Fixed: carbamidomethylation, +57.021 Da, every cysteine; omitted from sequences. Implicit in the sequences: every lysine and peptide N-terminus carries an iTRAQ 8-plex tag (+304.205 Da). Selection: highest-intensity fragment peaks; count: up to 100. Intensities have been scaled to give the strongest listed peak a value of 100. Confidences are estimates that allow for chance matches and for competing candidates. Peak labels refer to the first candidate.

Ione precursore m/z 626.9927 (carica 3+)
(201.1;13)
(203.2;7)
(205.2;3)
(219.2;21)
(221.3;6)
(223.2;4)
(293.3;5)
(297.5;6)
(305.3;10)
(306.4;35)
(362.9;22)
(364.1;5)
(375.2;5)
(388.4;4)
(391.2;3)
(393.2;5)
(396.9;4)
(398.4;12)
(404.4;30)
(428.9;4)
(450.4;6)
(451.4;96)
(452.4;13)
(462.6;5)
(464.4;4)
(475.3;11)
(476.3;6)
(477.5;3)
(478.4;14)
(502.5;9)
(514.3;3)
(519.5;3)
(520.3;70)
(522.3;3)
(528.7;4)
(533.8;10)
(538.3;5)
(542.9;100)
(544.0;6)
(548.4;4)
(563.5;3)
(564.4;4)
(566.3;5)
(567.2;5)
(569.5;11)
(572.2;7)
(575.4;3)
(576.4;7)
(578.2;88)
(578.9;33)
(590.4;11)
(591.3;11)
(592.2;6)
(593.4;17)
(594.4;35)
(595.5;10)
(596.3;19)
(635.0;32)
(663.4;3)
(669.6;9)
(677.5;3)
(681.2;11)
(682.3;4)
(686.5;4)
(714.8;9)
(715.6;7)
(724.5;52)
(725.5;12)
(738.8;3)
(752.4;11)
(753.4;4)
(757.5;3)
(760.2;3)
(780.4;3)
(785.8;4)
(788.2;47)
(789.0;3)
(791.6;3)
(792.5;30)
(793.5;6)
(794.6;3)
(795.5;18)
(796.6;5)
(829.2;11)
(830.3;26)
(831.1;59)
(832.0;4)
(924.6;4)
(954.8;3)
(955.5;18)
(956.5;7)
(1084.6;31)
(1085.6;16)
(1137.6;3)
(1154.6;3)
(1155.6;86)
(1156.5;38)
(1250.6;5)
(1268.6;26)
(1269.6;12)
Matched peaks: 451.4 -> y1; 306.4 -> y2++; 724.5 -> y3; 362.9 -> y3++; 795.5 -> y4; 398.4 -> y4++; 924.6 -> y5; 404.4 -> b1; 475.3 -> b2; 590.4 -> b3; 677.5 -> b4; 792.5 -> b5; 396.9 -> b5++; 955.5 -> b6; 478.4 -> b6++; 1084.6 -> b7; 542.9 -> b7++; 1155.6 -> b8; 578.2 -> b8++; 1268.6 -> b9; 635.0 -> b9++; 714.8 -> b10++; 594.4 -> y2-NH3; 533.8 -> b7-H2O++; 1137.6 -> b8-H2O; 569.5 -> b8-H2O++; 452.4 -> y1 13C; 595.5 -> y2-NH3 13C; 725.5 -> y3 13C; 793.5 -> b5 13C; 796.6 -> y4 13C; 956.5 -> b6 13C; 1085.6 -> b7 13C; 1156.5 -> b8 13C; 1269.6 -> b9 13C
Candidates, best first:
  VADSDYEAICK | 0.99
Chemical formula: C67[13C]14H131N19[15N]2O27S
Calculated monoisotopic mass: 1877.9654 Da
Precursor error: -4.9 ppm
Explained intensity: 61%
Measured neutral mass: 1877.956 Da
Order not fixed by the main ion series: none

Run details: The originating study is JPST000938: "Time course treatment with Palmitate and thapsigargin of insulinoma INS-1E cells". Organism of origin: Rattus rattus. Enzyme used for proteolysis: trypsin. Run on LTQ Orbitrap Velos, fragmented with CID. Fragments were measured at unit resolution, so match them within 0.5 m/z.